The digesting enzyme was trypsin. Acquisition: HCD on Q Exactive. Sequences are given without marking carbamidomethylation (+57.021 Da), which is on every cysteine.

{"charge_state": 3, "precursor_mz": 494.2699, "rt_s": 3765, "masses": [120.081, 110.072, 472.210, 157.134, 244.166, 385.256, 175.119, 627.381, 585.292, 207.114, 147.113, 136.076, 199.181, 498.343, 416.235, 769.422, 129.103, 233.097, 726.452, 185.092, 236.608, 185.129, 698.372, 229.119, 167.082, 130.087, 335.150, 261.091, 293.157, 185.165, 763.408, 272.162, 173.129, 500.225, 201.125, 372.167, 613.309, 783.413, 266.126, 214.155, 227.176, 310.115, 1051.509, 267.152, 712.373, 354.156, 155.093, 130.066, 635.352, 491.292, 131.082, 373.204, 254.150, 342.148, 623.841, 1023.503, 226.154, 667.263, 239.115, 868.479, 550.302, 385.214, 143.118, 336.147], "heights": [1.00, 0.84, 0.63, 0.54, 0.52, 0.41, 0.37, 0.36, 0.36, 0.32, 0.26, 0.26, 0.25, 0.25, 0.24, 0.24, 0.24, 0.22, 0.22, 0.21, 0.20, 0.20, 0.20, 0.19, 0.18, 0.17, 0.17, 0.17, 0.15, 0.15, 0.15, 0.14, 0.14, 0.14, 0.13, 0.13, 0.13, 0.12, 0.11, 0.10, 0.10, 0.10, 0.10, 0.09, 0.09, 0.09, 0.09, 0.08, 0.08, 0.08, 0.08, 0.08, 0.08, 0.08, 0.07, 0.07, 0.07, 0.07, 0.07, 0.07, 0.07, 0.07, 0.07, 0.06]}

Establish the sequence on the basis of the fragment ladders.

Since the precursor at m/z 494.2699 has charge 3+, its neutral mass is 1479.788 Da.

y-ion series, C-terminus onward, starting at 19.018 (water plus a proton):
y1 175.119: +156.101 = R
y2 335.150: +160.031 = C(+57.02)
y3 472.210: +137.060 = H
y4 585.292: +113.082 = L/I
y5 698.372: +113.080 = L/I
y6 769.422: +71.050 = A
y7 868.479: +99.057 = V
Gap from the last y ion to MH+: 612.32 = a gap, left open

b series (read from the N-terminus; start 1.007, a proton):
b? 372.167: +371.160 = a gap, left open
b? 500.225: +128.058 = Q
b? 613.309: +113.084 = L/I
b? 712.373: +99.064 = V
b? 783.413: +71.040 = A

What the steps support is <371.160>QLVALLHCR; they leave the rest open. L stands for leucine or isoleucine, which have the same mass.

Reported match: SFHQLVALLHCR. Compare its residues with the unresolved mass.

SFH weighs 371.159, for the gap of 371.160.
Calculated mass 1479.777 Da; observed 1479.788 Da.

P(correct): 99%
Identified fragments: immonium H (110.072); immonium F (120.081); int AL-28 (157.134); y1 (175.119); int AL (185.129); int LL-28 (199.181); a2 (207.114); int LL (227.176); y3(2+) (236.608); int HQ (266.126); y2 (335.150); b3-18 (354.156); b3 (372.167); y6(2+) (385.214); y10(3+) (416.235); y3 (472.210); y8(2+) (491.292); b4 (500.225); y4 (585.292); b5 (613.309); y10(2+) (623.841); y5 (698.372); b6 (712.373); y6 (769.422); b7 (783.413); y7 (868.479)